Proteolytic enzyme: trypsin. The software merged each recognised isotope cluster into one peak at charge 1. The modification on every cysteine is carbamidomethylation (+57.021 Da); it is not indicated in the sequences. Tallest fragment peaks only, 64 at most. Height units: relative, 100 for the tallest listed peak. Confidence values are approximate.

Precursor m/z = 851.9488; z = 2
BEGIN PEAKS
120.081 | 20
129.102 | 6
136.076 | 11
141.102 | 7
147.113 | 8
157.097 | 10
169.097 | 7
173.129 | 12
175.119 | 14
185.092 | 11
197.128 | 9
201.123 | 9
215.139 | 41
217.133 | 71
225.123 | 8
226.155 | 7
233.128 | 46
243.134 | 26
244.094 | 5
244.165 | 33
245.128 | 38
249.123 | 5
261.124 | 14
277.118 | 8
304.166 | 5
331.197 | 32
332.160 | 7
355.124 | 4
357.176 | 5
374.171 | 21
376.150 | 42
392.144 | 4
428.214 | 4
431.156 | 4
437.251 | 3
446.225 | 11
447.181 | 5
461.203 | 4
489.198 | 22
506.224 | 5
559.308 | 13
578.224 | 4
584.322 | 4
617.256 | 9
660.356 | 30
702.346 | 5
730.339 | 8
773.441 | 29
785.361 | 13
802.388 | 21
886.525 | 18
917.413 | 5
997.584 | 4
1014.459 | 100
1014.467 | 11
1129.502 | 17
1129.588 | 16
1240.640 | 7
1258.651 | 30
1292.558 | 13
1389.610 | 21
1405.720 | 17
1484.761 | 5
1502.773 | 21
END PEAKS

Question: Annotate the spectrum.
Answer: 120.081 is immonium F; 129.102 is y1-H2O; 147.113 is y1; 173.129 is a2; 201.123 is b2; 226.155 is y2-H2O; 244.165 is y2; 331.197 is y3; 332.160 is int. SPF; 357.176 is int. DQL; 374.171 is int. PFE; 392.144 is int. FED; 428.214 is y4-H2O; 446.225 is y4; 461.203 is int. SPFE; 489.198 is int. PFED; 559.308 is y5; 617.256 is int. PFEDQ; 660.356 is y6; 730.339 is int. PFEDQL; 773.441 is y7; 886.525 is y8; 1240.640 is b11-NH3; 1258.651 is y11; 1405.720 is y12; 1484.761 is y13-H2O; 1502.773 is y13

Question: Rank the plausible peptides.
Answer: ISPFEDQLLTLDSPK (firm)

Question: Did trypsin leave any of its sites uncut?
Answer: No, none.

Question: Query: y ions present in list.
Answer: y1, y2, y3, y4, y5, y6, y7, y8, y11, y12 and y13.